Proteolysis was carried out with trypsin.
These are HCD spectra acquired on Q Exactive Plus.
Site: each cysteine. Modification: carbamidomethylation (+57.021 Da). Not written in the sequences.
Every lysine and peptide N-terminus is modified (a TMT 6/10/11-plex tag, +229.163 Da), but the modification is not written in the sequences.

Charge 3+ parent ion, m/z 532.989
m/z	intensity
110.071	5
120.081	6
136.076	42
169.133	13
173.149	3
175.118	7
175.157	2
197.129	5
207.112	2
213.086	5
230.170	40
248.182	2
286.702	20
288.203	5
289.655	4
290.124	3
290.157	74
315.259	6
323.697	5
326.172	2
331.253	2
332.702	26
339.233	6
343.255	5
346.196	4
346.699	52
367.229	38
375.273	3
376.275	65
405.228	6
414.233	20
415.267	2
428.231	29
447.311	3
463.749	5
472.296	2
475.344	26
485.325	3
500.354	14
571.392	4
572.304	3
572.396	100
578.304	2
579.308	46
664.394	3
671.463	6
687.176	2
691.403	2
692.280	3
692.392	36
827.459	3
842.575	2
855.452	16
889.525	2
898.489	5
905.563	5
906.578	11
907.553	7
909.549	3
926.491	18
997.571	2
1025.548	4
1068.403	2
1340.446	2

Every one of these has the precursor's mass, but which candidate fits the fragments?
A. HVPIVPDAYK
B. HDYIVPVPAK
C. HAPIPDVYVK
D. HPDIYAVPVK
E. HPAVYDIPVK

It is D, HPDIYAVPVK.

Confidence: 99%
Fragment ions:
110.071 immonium H
136.076 immonium Y
169.133 internal VP-CO
197.129 internal VP
213.086 internal PD
230.170 intact tag
286.702 y3 2+
290.157 b3 2+
326.172 internal PDI
339.233 a1
346.699 b4 2+
367.229 b1
376.275 y1
428.231 b5 2+
463.749 b6 2+
475.344 y2
572.396 y3
579.308 b3
664.394 a4
671.463 y4
692.392 b4
827.459 a5
855.452 b5
905.563 y6
926.491 b6